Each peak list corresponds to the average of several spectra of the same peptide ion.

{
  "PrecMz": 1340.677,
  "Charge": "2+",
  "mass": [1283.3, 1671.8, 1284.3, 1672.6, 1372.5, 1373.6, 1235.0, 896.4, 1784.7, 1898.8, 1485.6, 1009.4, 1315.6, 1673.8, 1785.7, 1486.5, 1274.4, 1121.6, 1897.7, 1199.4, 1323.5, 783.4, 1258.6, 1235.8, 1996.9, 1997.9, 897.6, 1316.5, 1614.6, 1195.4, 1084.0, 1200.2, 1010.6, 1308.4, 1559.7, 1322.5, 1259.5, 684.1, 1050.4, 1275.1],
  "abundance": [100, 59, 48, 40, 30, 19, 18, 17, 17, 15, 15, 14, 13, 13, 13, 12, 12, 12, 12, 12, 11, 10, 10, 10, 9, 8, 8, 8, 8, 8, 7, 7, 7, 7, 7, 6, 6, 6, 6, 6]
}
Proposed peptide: DPATEGIVLIGEIGGHAEENAAEFLK, near certain, 99%
Modified residues: none; Calculated mass: 2679.3392 Da
Fragment assignments:
- b7+, 684.1
- b8+, 783.4
- b9+, 896.4
- b9+ 13C, 897.6
- b10+, 1009.4
- b10+ 13C, 1010.6
- y9+, 1050.4
- y21++, 1084.0
- y10+, 1121.6
- b12+, 1195.4
- y23++, 1199.4
- y24++, 1235.0
- y11+, 1258.6
- y11+ 13C, 1259.5
- y25++, 1283.3
- b13+, 1308.4
- y12+, 1315.6
- y12+ 13C, 1316.5
- y13+, 1372.5
- y13+ 13C, 1373.6
- y14+, 1485.6
- y14+ 13C, 1486.5
- b16+, 1559.7
- y15+, 1614.6
- y16+, 1671.8
- y17+, 1784.7
- y17+ 13C, 1785.7
- y18+, 1897.7
- y18+ 13C, 1898.8
- y19+, 1996.9
- y19+ 13C, 1997.9

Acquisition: The sample analysed here came from Rattus norvegicus. Method used for fragmentation: CID. The fragment scans are low resolution (about ±0.5 m/z).